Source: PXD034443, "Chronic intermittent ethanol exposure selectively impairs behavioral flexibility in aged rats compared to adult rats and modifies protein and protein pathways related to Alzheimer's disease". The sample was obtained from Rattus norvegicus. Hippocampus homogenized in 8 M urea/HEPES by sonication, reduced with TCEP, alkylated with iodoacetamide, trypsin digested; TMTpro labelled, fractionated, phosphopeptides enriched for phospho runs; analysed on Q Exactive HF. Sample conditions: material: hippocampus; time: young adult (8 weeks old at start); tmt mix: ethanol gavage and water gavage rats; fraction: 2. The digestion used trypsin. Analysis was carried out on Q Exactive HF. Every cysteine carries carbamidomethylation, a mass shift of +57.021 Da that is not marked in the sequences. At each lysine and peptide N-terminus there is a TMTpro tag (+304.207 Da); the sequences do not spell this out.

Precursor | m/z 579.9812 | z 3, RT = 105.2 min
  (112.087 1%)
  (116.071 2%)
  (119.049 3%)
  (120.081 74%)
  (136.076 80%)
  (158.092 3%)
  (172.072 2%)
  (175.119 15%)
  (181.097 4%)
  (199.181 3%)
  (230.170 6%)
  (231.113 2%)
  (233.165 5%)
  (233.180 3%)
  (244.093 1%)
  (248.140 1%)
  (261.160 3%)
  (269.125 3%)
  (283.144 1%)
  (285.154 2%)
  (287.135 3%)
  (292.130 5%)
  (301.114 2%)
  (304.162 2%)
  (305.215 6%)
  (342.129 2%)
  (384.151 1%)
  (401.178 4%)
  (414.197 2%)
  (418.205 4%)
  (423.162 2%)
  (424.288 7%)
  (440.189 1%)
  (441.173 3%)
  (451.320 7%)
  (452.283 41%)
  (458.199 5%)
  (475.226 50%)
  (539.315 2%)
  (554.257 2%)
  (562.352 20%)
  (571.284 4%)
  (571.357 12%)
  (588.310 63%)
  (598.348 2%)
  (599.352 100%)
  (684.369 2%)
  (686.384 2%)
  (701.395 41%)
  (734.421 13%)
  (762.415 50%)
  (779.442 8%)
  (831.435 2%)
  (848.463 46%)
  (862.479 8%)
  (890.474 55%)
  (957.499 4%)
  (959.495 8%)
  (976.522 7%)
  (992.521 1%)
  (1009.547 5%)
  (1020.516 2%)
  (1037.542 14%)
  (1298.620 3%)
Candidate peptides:
  FFYQFLLGNER (confidence 99%)
Mods: only the fixed ones; Elemental formula: C78[13C]7H121N17[15N]2O20; Theoretical neutral mass: 1736.9211 Da; Error: +0.4 ppm; Share of listed intensity explained: 90%; Protein match: Vacuolar protein sorting-associated protein 52 homolog (Vps52, O55166); Position in protein: 268-278; Measured neutral mass: 1736.922 Da; Order not fixed by the main ion series: none
Fragment matches:
  (112.087 1%) [R-NH3 immonium]
  (116.071 2%) [?]
  (119.049 3%) [?]
  (120.081 74%) [F immonium]
  (136.076 80%) [Y immonium]
  (158.092 3%) [y1-NH3]
  (172.072 2%) [internal GN]
  (175.119 15%) [y1]
  (181.097 4%) [?]
  (199.181 3%) [?]
  (230.170 6%) [?]
  (231.113 2%) [?]
  (233.165 5%) [internal FL-CO]
  (233.180 3%) [?]
  (244.093 1%) [internal NE]
  (248.140 1%) [?]
  (261.160 3%) [internal FL]
  (269.125 3%) [?]
  (283.144 1%) [?]
  (285.154 2%) [internal LGN]
  (287.135 3%) [y2-NH3]
  (292.130 5%) [internal YQ]
  (301.114 2%) [internal GNE]
  (304.162 2%) [y2]
  (305.215 6%) [intact tag]
  (342.129 2%) [?]
  (384.151 1%) [?]
  (401.178 4%) [y3-NH3]
  (414.197 2%) [internal LGNE]
  (418.205 4%) [y3]
  (423.162 2%) [?]
  (424.288 7%) [a1]
  (440.189 1%) [?]
  (441.173 3%) [?]
  (451.320 7%) [?]
  (452.283 41%) [b1]
  (458.199 5%) [y4-NH3]
  (475.226 50%) [y4]
  (539.315 2%) [?]
  (554.257 2%) [?]
  (562.352 20%) [?]
  (571.284 4%) [y5-NH3]
  (571.357 12%) [a2]
  (588.310 63%) [y5]
  (598.348 2%) [?]
  (599.352 100%) [b2]
  (684.369 2%) [y6-NH3]
  (686.384 2%) [?]
  (701.395 41%) [y6]
  (734.421 13%) [a3]
  (762.415 50%) [b3]
  (779.442 8%) [?]
  (831.435 2%) [y7-NH3]
  (848.463 46%) [y7]
  (862.479 8%) [a4]
  (890.474 55%) [b4]
  (957.499 4%) [?]
  (959.495 8%) [y8-NH3]
  (976.522 7%) [y8]
  (992.521 1%) [?]
  (1009.547 5%) [a5]
  (1020.516 2%) [b5-NH3]
  (1037.542 14%) [b5]
  (1298.620 3%) [?]